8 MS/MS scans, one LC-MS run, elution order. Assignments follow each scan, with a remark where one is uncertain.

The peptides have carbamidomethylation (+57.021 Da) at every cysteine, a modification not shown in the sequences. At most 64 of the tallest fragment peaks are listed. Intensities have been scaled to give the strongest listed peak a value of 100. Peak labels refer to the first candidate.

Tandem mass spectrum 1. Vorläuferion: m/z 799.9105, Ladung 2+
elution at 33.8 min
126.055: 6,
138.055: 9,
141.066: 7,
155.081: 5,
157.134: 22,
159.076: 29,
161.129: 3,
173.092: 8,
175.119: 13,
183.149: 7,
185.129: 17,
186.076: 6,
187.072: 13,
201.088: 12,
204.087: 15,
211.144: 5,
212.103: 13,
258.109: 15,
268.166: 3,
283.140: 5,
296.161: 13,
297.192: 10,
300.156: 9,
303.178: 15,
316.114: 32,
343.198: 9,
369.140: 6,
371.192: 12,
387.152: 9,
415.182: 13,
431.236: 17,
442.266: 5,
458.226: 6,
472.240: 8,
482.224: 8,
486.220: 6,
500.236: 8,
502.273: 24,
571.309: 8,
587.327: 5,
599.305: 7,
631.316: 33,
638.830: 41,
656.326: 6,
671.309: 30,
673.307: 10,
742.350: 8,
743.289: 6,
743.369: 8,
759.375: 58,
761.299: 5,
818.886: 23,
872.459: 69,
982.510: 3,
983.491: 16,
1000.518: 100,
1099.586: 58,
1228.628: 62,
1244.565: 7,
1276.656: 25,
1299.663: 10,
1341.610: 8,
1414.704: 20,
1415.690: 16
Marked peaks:
mz,ion
175.119,y1 +R
303.178,y2 +Q
431.236,y3 +Q
502.273,y4 +A
631.316,y5 +E
759.375,y6 +Q
872.459,y7 +L
1000.518,y8 +Q
1099.586,y9 +V
1228.628,y10 +E
1299.663,y11 +A
1414.704,y12 +N(deam)
743.369,y13++ +A
185.129,b2 +LA
300.156,b3 +N(deam)
371.192,b4 +A
500.236,b5 +E
599.305,b6 +V
742.350,y6-NH3
982.510,y8-H2O
983.491,y8-NH3
482.224,b5-H2O
157.134,a2
343.198,a4
472.240,a5
571.309,a6
159.076,int(AN(deam)-CO)
173.092,int(AE-CO)
187.072,int(AN(deam))
201.088,int(AE)
258.109,int(QE)
316.114,int(N(deam)AE)
387.152,int(AN(deam)AE)
415.182,int(N(deam)AEV)
Peptide: LAN(deam)AEVQLQEAQQR (0.99)
PTMs: deamidation on N3; Formula: C66H111N21O25; Explained intensity: 71%; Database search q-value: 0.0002; Source protein: Slr1276 protein (slr1276, P74188); Location: 91-104

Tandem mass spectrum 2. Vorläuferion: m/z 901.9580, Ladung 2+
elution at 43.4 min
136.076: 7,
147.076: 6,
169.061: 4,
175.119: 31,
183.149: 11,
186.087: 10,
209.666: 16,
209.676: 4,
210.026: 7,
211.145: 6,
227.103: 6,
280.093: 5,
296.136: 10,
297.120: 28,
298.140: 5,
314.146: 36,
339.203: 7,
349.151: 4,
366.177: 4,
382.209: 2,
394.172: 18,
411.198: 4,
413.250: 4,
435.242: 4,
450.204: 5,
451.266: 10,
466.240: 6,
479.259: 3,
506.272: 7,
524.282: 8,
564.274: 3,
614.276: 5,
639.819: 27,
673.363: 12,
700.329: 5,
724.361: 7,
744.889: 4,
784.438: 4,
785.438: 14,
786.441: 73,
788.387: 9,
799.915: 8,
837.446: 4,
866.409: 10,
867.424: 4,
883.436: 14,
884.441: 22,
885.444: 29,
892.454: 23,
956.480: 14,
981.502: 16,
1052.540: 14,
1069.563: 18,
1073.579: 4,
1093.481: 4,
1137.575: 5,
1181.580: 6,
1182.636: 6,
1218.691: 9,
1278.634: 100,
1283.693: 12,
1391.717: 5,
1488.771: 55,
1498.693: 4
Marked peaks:
mz,ion
175.119,y1 +R
451.266,y3 +YI
724.361,y6 +GTD
837.446,y7 +L
981.502,y9 +GS
1052.540,y10 +A
1181.580,y11 +E
1278.634,y12 +P
639.819,y12++
1391.717,y13 +L
1488.771,y14 +P
744.889,y14++
186.087,b2 +QG
314.146,b3 +Q
411.198,b4 +P
524.282,b5 +L
799.915,y15-H2O++
169.061,b2-NH3
296.136,b3-H2O
297.120,b3-NH3
394.172,b4-NH3
506.272,b5-H2O
892.454,precursor-H2O++
183.149,int(PL-CO)
211.145,int(PL)
227.103,int(PE)
298.140,int(PEA)
339.203,int(QPL)
136.076,Imm-Y
Peptide: QGQPLPEAGSLGTDYIR via the M+1 peak (0.99)
PTMs: none; Formula: C78H124N22O27; Explained intensity: 57%; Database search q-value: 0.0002; Source protein: Sll0456 protein (sll0456, Q55184); Location: 125-141

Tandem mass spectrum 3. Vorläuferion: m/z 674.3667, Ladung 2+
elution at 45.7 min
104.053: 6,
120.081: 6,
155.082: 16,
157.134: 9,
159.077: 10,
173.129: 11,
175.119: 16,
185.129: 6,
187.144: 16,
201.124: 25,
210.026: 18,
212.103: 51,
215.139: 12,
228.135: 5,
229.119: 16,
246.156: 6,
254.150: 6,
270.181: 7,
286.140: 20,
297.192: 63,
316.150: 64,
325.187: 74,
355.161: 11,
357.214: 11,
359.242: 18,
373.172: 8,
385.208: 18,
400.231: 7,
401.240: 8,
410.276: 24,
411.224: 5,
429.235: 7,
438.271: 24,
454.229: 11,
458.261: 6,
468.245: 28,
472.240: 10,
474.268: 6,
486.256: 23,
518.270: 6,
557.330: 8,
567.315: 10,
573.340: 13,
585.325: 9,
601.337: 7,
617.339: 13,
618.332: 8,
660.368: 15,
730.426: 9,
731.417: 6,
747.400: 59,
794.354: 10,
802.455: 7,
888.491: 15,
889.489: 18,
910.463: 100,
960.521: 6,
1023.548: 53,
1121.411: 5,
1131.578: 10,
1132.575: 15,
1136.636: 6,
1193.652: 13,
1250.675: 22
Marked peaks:
mz,ion
175.119,y1 +R
246.156,y2 +A
359.242,y3 +I
474.268,y4 +D
573.340,y5 +V
660.368,y6 +S
747.400,y7 +S
910.463,y8 +Y
1023.548,y9 +L
1136.636,y10 +L
1193.652,y11 +G
1250.675,y12 +G
155.082,b2 +PG
212.103,b3 +G
325.187,b4 +L
438.271,b5 +L
601.337,b6 +Y
297.192,a4
410.276,a5
157.134,int(IA-CO)
185.129,int(IA)
201.124,int(DI-CO)
228.135,int(GGL)
229.119,int(DI)
Peptide: PGGLLYSSVDIAR (0.99)
PTMs: none; Formula: C60H98N16O19; Explained intensity: 57%; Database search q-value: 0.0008; Source protein: Carboxyl-terminal-processing protease (prc, P73458); Location: 260-272

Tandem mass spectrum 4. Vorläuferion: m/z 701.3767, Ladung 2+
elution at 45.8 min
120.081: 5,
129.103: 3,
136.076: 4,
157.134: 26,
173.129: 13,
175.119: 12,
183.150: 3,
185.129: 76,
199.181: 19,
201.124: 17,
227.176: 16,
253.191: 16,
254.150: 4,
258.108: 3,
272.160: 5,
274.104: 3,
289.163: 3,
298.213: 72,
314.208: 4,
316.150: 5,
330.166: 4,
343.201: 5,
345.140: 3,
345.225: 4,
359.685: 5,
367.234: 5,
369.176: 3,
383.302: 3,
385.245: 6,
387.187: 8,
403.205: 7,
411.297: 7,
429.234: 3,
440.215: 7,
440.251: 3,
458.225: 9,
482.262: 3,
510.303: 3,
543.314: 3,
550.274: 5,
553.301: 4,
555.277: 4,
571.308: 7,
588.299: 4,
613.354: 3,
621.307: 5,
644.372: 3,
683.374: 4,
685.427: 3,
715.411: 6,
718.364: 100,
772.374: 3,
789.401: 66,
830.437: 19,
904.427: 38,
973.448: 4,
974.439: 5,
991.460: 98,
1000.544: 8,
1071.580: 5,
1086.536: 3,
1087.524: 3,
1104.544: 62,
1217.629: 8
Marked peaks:
mz,ion
175.119,y1 +R
289.163,y2 +N
403.205,y3 +N
550.274,y4 +F
621.307,y5 +A
718.364,y6 +P
359.685,y6++
789.401,y7 +A
904.427,y8 +D
991.460,y9 +S
1104.544,y10 +L
1217.629,y11 +I
185.129,b2 +AL
298.213,b3 +I
411.297,b4 +L
613.354,b6 +SD
772.374,y7-NH3
973.448,y9-H2O
974.439,y9-NH3
1086.536,y10-H2O
1087.524,y10-NH3
157.134,a2
383.302,a4
173.129,int(LS-CO)
199.181,int(LI-CO)
201.124,int(LS)
227.176,int(LI)
274.104,int(SDA)
314.208,int(ILS)
316.150,int(LSD)
387.187,int(LSDA)
429.234,int(ILSD)
120.081,Imm-F
Peptide: ALILSDAPAFNNR (0.99)
PTMs: none; Formula: C62H100N18O19; Explained intensity: 81%; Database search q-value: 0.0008; Source protein: Sll1130 protein (sll1130, P73488); Location: 28-40

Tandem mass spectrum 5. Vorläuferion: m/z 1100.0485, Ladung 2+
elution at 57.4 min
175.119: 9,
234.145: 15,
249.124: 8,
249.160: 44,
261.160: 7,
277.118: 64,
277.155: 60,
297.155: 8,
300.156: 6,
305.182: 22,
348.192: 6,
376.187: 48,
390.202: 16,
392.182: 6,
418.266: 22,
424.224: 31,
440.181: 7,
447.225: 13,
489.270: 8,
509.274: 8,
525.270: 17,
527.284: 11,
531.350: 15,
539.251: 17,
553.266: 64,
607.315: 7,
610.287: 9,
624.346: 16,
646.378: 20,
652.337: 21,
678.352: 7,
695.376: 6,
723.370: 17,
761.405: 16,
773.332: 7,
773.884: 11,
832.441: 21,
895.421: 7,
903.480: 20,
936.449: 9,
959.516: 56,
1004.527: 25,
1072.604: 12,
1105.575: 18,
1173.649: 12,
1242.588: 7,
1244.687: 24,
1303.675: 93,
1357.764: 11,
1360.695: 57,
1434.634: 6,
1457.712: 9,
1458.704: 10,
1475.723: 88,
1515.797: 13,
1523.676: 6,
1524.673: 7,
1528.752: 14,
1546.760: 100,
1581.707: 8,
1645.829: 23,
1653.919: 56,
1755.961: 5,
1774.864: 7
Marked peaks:
mz,ion
234.145,y2 +SK
305.182,y3 +A
418.266,y4 +L
531.350,y5 +I
646.378,y6 +D
761.405,y7 +D
832.441,y8 +A
903.480,y9 +A
1004.527,y10 +T
1105.575,y11 +T
1303.675,y13 +PT
1360.695,y14 +G
1475.723,y15 +N(deam)
1546.760,y16 +A
773.884,y16++
1645.829,y17 +V
1774.864,y18 +E
277.155,b2 +YI
424.224,b3 +F
553.266,b4 +E
652.337,b5 +V
723.370,b6 +A
895.421,b8 +N(deam)G
1457.712,y15-H2O
1458.704,y15-NH3
1528.752,y16-H2O
249.160,a2
525.270,a4
695.376,a6
249.124,int(FE-CO)
261.160,int(IF)
277.118,int(FE)
300.156,int(EVA)
376.187,int(FEV)
390.202,int(IFE)
447.225,int(FEVA)
489.270,int(IFEV)
Peptide: YIFEVAN(deam)GPTTTAADDILASK via the M+1 peak (0.90)
PTMs: deamidation on N7; Formula: C98H152N22O35; Explained intensity: 75%; Source protein: NADP-specific glutamate dehydrogenase (gdhA, P54386); Location: 318-338

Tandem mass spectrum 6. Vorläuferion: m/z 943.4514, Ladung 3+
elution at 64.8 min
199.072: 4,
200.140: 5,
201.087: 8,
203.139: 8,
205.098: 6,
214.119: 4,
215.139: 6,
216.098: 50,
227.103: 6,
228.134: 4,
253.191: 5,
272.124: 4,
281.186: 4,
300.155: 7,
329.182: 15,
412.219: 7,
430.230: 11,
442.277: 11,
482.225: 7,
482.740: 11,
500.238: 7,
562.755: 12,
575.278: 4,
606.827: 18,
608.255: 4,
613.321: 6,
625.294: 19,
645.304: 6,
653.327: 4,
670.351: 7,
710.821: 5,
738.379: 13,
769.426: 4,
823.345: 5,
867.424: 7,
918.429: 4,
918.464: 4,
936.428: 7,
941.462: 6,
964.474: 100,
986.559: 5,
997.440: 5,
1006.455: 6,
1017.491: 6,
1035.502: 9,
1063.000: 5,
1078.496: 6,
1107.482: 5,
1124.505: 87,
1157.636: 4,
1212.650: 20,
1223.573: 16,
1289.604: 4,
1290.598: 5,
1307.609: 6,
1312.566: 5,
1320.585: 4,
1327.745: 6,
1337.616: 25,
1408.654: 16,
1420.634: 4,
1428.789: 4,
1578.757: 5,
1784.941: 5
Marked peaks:
mz,ion
625.294,y5
738.379,y6 +I
867.424,y7 +E
964.474,y8 +P
482.740,y8++
1124.505,y9 +C
562.755,y9++
1223.573,y10 +V
1337.616,y11 +N
1408.654,y12 +A
1578.757,y14 +GL
216.098,b2 +SQ
329.182,b3 +L
430.230,b4 +T
823.345,b7 +YDD
936.428,b8 +I
1035.502,b9 +V
1307.609,b12 +NTG
1107.482,y9-NH3
1320.585,y11-NH3
199.072,b2-NH3
412.219,b4-H2O
575.278,b5-H2O
918.429,b8-H2O
1017.491,b9-H2O
1289.604,b12-H2O
214.119,int(VN)
215.139,int(LT)
227.103,int(PE)
1290.598,b12-H2O 13C
Peptide: SQLTYDDIVNTGLANVCPEISS(fo)FTR (0.35) or SQLTYDDIVNTGLANVCPEIS(fo)SFTR (0.35) or SQLTYDDIVNTGLANVCPEISSFT(fo)R (0.20)
Localization is not certain.
Source protein: Photosystem II extrinsic protein O (psbO, P10549); Location: 32-56

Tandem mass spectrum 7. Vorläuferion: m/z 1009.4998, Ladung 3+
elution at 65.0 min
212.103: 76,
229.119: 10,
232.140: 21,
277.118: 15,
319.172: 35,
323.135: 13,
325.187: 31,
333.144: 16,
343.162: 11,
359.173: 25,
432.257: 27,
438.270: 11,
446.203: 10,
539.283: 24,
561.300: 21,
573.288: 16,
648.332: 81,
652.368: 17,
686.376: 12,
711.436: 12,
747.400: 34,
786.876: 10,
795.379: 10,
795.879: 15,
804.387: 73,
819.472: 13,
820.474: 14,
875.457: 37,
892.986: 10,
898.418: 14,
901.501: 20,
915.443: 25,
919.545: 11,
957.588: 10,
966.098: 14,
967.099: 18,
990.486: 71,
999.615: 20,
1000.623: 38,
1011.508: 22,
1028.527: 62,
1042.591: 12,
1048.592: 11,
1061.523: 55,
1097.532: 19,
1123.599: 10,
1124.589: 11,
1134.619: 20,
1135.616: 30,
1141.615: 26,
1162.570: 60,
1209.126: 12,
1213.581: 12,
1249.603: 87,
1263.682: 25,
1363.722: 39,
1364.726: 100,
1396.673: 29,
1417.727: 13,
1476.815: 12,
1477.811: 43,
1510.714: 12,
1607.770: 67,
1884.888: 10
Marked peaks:
mz,ion
232.140,y2 +GR
319.172,y3 +S
432.257,y4 +L
561.300,y5 +E
648.332,y6 +S
747.400,y7 +V
875.457,y8 +Q
990.486,y9 +D
1061.523,y10 +A
1162.570,y11 +T
1249.603,y12 +S
1396.673,y13 +F
1510.714,y14 +N
1607.770,y15 +P
804.387,y15++
573.288,b5
686.376,b6 +I
915.443,b8 +DN
1028.527,b9 +L
1141.615,b10 +I
1417.727,b12 +FE
795.379,y15-H2O++
795.879,y15-NH3++
898.418,b8-NH3
1011.508,b9-NH3
1123.599,b10-H2O
1124.589,b10-NH3
212.103,int(PN)
229.119,int(ID)
277.118,int(FE)
343.162,int(IDN)
359.173,int(PNF)
446.203,int(PNFS)
Peptide: LTTEQIDNLIFEPNFSTADQVSELSGR via the M+2 peak (0.99)
PTMs: none; Formula: C131H206N34O48; Explained intensity: 63%; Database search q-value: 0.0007; Source protein: histidine kinase (sll0043, Q55443); Location: 1032-1058

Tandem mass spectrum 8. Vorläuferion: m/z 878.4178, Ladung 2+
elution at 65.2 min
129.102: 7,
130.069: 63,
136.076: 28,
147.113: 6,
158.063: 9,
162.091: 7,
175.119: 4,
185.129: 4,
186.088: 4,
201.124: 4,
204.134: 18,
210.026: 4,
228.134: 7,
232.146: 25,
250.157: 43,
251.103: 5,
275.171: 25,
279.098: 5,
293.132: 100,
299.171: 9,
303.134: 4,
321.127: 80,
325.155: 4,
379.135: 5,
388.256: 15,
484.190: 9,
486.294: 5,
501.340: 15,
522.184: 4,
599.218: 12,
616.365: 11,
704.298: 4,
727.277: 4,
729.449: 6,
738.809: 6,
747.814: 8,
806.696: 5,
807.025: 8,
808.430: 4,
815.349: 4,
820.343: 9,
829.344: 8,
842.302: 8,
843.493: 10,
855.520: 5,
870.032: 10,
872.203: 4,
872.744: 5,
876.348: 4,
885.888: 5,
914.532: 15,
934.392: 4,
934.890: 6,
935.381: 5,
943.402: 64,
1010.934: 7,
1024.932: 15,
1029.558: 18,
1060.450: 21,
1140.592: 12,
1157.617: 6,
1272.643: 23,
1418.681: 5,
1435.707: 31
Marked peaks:
mz,ion
147.113,y1 +K
204.134,y2 +G
275.171,y3 +A
388.256,y4 +L
501.340,y5 +L
616.365,y6 +D
729.449,y7 +L
843.493,y8 +N
914.532,y9 +A
1029.558,y10 +D
1157.617,y11 +Q
1272.643,y12 +D
1435.707,y13 +Y
158.063,b1 +(+26)-M
321.127,b2 +Y
484.190,b3 +Y
599.218,b4 +D
727.277,b5 +Q
842.302,b6 +D
129.102,y1-H2O
1140.592,y11-NH3
1418.681,y13-NH3
130.069,a1
293.132,a2
185.129,int(LA)
186.088,int(AN)
228.134,int(NL)
251.103,int(YD-CO)
279.098,int(YD)
299.171,int(ANL)
522.184,int(YDQD)
136.076,Imm-Y
Peptide: (+26)-MYYDQDANLDLLAGK (0.85) or anything else (0.15)
PTMs: an acetaldehyde adduct on the N-terminus; Explained intensity: 65%; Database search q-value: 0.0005; Source protein: Ketol-acid reductoisomerase (NADP(+)) (ilvC, P29107); Location: 4-18

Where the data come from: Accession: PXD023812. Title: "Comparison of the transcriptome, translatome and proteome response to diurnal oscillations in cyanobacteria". Sample source (organism): Synechocystis sp. PCC 6803 substr. GT-I. Bead-beating lysis in 8 M urea/TEAB, DTT/CAA reduction-alkylation, Lys-C then trypsin digestion, C18 Sep-Pak cleanup; nanoLC on 50 cm C18 column, 90 min gradient, Q Exactive HF data-dependent Top 8 acquisition. Sample details: strain: PCC 6803 substrain GT-I; material: cells; medium: BG-11; setting: turbidostat photobioreactor, artificial day-night light regime, 7% CO2. Digestion enzyme: trypsin. Which instrument and fragmentation? Q Exactive HF and HCD.